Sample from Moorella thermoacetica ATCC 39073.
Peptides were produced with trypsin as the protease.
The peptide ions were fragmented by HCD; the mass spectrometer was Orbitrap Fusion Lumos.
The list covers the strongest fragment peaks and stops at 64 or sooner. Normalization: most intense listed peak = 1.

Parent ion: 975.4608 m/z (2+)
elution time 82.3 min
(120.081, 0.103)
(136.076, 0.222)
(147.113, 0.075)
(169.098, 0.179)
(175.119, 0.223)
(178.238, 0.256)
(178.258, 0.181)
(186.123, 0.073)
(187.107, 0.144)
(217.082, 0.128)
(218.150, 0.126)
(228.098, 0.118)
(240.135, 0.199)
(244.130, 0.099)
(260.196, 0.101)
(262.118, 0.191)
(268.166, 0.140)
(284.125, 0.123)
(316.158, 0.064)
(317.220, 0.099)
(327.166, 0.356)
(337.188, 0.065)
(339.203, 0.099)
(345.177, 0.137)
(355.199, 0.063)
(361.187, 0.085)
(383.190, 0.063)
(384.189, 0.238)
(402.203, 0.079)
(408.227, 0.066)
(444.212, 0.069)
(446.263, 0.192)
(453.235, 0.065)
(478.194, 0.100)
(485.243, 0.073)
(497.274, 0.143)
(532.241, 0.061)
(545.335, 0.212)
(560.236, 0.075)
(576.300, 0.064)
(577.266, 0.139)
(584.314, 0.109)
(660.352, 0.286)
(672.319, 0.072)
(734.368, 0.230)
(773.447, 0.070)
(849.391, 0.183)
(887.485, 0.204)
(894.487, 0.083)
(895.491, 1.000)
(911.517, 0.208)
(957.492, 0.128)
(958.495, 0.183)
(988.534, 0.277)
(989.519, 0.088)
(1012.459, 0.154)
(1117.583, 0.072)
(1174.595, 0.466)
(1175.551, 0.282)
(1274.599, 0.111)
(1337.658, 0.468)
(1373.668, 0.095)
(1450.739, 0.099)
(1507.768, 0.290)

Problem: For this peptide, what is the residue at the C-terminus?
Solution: Residue: lysine (K).

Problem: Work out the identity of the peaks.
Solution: y(7) = 734.368; imm(Y) = 136.076; y(8) = 849.391; y(9) = 1012.459; b(5) = 577.266; b(2) = 217.082; y(11) = 1274.599; imm(F) = 120.081; y(2) = 260.196; b(4) = 478.194; y(12) = 1373.668; y(1) = 147.113; b(5)-NH3 = 560.236; y(5) = 576.300

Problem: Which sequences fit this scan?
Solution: SEFNVVVYYN(+0.98)GTSNDIK - confident

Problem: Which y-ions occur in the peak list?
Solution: y1, y2, y5, y7, y8, y9, y11 and y12.